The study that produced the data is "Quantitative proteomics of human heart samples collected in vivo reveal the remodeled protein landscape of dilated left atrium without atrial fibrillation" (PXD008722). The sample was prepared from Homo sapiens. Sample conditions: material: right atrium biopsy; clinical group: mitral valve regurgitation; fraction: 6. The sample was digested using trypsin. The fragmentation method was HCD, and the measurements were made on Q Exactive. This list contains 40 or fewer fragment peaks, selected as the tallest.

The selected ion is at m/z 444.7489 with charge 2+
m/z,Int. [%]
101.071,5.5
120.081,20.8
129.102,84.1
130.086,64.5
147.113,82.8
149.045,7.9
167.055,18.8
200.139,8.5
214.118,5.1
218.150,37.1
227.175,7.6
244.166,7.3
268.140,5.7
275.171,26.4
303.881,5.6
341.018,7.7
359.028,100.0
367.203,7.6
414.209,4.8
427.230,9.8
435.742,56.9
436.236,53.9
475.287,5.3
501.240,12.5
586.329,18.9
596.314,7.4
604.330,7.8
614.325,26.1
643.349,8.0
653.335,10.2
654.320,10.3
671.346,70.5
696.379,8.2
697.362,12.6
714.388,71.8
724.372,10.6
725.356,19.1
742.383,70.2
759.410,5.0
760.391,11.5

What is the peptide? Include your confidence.
QRESLGAK
Posterior probability: 0.99

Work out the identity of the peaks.
y_1-H2O = 129.102 | y_1 = 147.113 | a_7 = 714.388 | b_6 = 671.346 | b_7 = 742.383 | y_1-NH3 = 130.086 | p-H2O++ = 435.742 | p-NH3++ = 436.236 | y_2 = 218.150 | y_3 = 275.171 | b_5 = 614.325 | b_7-NH3 = 725.356 | a_5 = 586.329 | b_4 = 501.240 | b_7-H2O = 724.372 | b_6-NH3 = 654.320 | b_6-H2O = 653.335 | y_2-H2O = 200.139 | a_6 = 643.349 | y_6 = 604.330 | b_5-H2O = 596.314 | b_2-NH3 = 268.140 | a_1 = 101.071 | y_5 = 475.287 | b_3 = 414.209

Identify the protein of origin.
2-oxoadipate dehydrogenase complex component E1 (DHTKD1, Q96HY7), residues 819 to 826.

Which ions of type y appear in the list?
y1, y2, y3, y5 and y6.

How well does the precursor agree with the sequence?
The theoretical value, m/z 444.7485, yields a relative error of +0.9 ppm.